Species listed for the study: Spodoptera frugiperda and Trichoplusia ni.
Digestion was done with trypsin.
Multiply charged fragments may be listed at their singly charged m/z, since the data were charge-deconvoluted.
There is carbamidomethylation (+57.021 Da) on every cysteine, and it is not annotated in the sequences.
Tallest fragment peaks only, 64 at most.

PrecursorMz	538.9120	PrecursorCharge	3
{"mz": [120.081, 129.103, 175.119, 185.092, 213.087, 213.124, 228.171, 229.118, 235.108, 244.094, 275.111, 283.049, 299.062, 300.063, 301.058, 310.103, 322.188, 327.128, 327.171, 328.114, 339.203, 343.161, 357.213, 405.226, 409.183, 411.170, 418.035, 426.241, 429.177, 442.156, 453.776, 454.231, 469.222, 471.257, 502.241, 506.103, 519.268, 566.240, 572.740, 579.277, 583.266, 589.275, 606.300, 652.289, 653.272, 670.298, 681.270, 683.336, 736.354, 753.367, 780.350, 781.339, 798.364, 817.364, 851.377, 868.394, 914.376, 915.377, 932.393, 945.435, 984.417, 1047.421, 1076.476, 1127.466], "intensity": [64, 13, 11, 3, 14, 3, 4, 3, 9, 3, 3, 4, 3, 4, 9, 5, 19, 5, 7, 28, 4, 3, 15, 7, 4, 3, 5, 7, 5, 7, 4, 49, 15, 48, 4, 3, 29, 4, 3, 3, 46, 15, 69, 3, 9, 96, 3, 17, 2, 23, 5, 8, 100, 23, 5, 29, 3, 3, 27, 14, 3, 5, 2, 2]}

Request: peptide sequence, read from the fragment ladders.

The neutral mass calculated from the precursor m/z 538.9120 and charge 3+ is 1613.714 Da.

y series, read from the C-terminus, beginning at water plus a proton (19.018):
y1 175.119: +156.101 = R
y2 322.188: +147.069 = F
y3 469.222: +147.034 = M(+15.99)
y4 583.266: +114.044 = N
y5 670.298: +87.032 = S
y6 817.364: +147.066 = F
y7 932.393: +115.029 = D
y8 1047.421: +115.028 = D
Last y -> MH+ (whole peptide): 567.30 = an unassigned stretch

b fragments, read from the N-terminus, starting with one proton (1.007):
b2 228.171: +227.164 = possibly K + V (order not shown)
b3 357.213: +129.042 = E
b4 471.257: +114.044 = N
b6 683.336: +212.079 = possibly D + P (order not shown)
b7 798.364: +115.028 = D
b8 945.435: +147.071 = F

Between the cleavages of b 471.257 and y 1047.421, by the precursor mass: 97.05 = P

From these steps alone: <gap 227.164>ENPDDFSNM[Oxidation]FR.

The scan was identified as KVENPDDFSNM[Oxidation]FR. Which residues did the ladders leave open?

227.164 Da is KV, whose residues add up to 227.163.
Its calculated mass is 1613.714 Da, and the precursor gives 1613.714.

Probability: 0.99
Labelled peaks: 120.081 is Imm-F, 175.119 is y1, 185.092 is int(PD-CO), 213.087 is int(PD), 228.171 is b2, 229.118 is int(VE), 235.108 is int(FS), 244.094 is int(EN), 322.188 is y2, 327.128 is int(NPD), 328.114 is int(PDD), 339.203 is b3-H2O, 343.161 is int(VEN), 357.213 is b3, 405.226 is y3-CH4SO, 409.183 is y6++, 442.156 is int(NPDD), 454.231 is b4-NH3, 469.222 is y3, 471.257 is b4, 519.268 is y4-CH4SO, 566.240 is y4-NH3, 572.740 is y9++, 583.266 is y4, 606.300 is y5-CH4SO, 652.289 is y5-H2O, 653.272 is y5-NH3, 670.298 is y5, 683.336 is b6, 753.367 is y6-CH4SO, 780.350 is b7-H2O, 781.339 is b7-NH3, 798.364 is b7, 817.364 is y6, 868.394 is y7-CH4SO, 914.376 is y7-H2O, 932.393 is y7, 945.435 is b8, 1047.421 is y8